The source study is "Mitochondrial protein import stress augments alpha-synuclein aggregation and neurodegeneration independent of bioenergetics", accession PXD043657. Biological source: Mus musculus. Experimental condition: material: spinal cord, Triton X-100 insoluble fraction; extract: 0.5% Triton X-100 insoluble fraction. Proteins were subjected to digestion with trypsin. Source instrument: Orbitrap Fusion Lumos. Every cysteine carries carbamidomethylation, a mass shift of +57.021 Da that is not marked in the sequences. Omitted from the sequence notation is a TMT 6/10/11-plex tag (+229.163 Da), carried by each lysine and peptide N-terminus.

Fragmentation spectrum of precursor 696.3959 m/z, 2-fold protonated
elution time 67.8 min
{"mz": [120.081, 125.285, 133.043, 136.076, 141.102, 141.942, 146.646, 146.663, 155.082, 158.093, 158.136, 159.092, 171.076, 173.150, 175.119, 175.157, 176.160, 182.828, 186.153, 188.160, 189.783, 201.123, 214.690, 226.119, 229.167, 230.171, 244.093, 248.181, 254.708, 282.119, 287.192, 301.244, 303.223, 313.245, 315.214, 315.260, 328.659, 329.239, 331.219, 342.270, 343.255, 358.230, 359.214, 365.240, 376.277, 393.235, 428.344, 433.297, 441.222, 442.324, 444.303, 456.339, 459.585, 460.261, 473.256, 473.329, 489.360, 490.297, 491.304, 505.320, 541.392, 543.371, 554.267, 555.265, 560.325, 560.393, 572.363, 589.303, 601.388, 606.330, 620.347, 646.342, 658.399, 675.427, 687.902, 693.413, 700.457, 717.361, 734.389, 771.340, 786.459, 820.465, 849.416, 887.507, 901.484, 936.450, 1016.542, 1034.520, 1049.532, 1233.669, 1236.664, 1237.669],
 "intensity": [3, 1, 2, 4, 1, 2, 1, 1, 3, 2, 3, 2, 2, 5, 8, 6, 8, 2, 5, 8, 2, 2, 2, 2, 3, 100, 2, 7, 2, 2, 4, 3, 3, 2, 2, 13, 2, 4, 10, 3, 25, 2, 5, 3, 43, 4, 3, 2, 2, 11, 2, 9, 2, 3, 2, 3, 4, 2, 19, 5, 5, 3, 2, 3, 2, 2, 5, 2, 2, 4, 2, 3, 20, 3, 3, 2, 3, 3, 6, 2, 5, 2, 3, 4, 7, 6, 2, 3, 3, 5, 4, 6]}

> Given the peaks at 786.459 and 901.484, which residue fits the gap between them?
Between the peaks lies a gap of 115.025, matching asparagine (N) with deamidation, for which the residue mass is 115.027.

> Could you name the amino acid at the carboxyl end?
Lysine (K).

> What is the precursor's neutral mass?
The calculation (m/z − 1.00728) × 2 returns 1390.777 Da.

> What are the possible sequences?
LLSDQN(deam)DK
Confidence: near certain, 99%

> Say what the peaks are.
m/z 230.17: cleaved tag
m/z 376.28: y1
m/z 343.26: b1
m/z 658.40: b4
m/z 491.30: y2
m/z 315.26: a1
m/z 456.34: b2
m/z 901.48: b6
m/z 936.45: y6
m/z 734.39: y4
m/z 786.46: b5
m/z 606.33: y3
m/z 849.42: y5
m/z 1049.53: y7
m/z 428.34: a2
m/z 543.37: b3
m/z 717.36: y4-NH3
m/z 589.30: y3-NH3

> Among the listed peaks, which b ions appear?
b1, b2, b3, b4, b5 and b6.

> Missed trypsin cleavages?
There are none.